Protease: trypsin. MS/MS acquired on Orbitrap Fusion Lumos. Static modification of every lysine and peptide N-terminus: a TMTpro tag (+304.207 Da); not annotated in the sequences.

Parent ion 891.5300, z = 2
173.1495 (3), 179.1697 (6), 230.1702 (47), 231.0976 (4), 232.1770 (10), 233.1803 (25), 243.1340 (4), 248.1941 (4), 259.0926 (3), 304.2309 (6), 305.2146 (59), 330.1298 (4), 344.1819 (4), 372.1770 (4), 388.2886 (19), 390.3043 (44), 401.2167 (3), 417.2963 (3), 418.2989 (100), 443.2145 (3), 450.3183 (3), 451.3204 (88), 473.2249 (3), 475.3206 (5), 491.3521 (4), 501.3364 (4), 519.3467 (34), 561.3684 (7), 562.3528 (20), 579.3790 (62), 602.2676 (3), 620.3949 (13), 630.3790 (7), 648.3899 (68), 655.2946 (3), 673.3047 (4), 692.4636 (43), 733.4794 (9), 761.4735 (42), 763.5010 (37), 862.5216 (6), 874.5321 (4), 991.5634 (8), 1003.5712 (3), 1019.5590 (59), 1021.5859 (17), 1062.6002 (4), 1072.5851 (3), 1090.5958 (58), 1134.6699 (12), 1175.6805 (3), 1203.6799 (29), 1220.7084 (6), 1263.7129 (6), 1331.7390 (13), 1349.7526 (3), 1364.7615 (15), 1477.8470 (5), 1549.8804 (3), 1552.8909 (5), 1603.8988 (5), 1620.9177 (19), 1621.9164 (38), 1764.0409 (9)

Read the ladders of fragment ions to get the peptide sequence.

Charge 2+ and m/z 891.5300 put the neutral mass of the precursor at 1781.045 Da.

The y series is read from the C-terminus and starts from water plus a proton (19.018):
y1 451.3204: +432.3026 = K(+304.21)
y2 579.3790: +128.0586 = Q
y3 692.4636: +113.0846 = L/I
y4 763.5010: +71.0374 = A
y6 1021.5859: +258.0849 = perhaps E + E
y7 1134.6699: +113.0840 = L/I
y8 1263.7129: +129.0430 = E
y9 1364.7615: +101.0486 = T
Beyond the last y ion, up to the whole peptide (MH+): 417.29 = L/I with the terminal +304.21

b ions: N-terminus first, starting mass one proton (1.007):
b1 418.2989: +417.2916 = L/I with the terminal +304.21
b2 519.3467: +101.0478 = T
b3 648.3899: +129.0432 = E
b4 761.4735: +113.0836 = L/I
b6 1019.5590: +258.0855 = perhaps E + E
b7 1090.5958: +71.0368 = A
b8 1203.6799: +113.0841 = L/I
b9 1331.7390: +128.0591 = Q
Subtracting water and the last b ion from MH+: 432.30 = K(+304.21)

Reading, N- to C-terminus: LTEL<gap 258.0855>ALQK (unresolved stretches are given as masses). Mass does not tell L from I, so L stands for either.

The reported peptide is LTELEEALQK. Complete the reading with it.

258.0855: EE, 258.085 by calculation
Calculated mass 1781.043 Da; observed 1781.045 Da.

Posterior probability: 0.99
Identified fragments:
  451.3204 y1
  579.3790 y2
  692.4636 y3
  763.5010 y4
  1021.5859 y6
  1134.6699 y7
  1263.7129 y8
  1364.7615 y9
  418.2989 b1
  519.3467 b2
  648.3899 b3
  761.4735 b4
  1019.5590 b6
  1090.5958 b7
  1203.6799 b8
  1331.7390 b9
  561.3684 y2-H2O
  562.3528 y2-NH3
  874.5321 y5-H2O
  1003.5712 y6-H2O
  501.3364 b2-H2O
  630.3790 b3-H2O
  1072.5851 b7-H2O
  390.3043 a1
  491.3521 a2
  620.3949 a3
  733.4794 a4
  991.5634 a6
  1062.6002 a7
  1175.6805 a8
  231.0976 int. TE
  243.1340 int. EL
  259.0926 int. EE
  330.1298 int. EEA
  344.1819 int. TEL
  372.1770 int. ELE
  443.2145 int. LEEA
  473.2249 int. TELE
  305.2146 cleaved tag